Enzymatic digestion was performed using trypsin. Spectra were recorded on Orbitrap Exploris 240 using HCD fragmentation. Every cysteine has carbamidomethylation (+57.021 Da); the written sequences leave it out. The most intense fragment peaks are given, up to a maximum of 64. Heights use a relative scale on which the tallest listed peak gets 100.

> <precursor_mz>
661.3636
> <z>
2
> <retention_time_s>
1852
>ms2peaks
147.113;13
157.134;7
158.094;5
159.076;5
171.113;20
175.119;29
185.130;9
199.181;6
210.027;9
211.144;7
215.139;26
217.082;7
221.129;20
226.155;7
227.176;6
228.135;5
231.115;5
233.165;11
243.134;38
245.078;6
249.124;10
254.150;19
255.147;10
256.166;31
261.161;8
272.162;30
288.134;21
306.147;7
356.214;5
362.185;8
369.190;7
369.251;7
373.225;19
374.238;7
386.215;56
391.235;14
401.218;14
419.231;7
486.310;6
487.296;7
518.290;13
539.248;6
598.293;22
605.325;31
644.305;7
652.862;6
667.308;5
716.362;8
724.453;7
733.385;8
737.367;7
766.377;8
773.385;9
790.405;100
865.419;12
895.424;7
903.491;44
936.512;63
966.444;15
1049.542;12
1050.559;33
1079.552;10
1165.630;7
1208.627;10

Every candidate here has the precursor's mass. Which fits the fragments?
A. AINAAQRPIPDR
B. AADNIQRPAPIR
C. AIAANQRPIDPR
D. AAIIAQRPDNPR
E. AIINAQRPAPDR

D - AAIIAQRPDNPR. Matched b and y ions per candidate: 2 for A, 1 for B, 4 for C, 8 for D and 2 for E.

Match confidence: 0.90
Peak annotations:
- 175.119: y1
- 386.215: y3
- 598.293: y5
- 256.166: b3
- 369.251: b4
- 724.453: b7
- 936.512: b9
- 1050.559: b10
- 158.094: y1-NH3
- 255.147: y2-NH3
- 369.190: y3-NH3
- 737.367: y6-NH3
- 865.419: y7-NH3
- 1049.542: y9-NH3
- 652.862: p-NH3++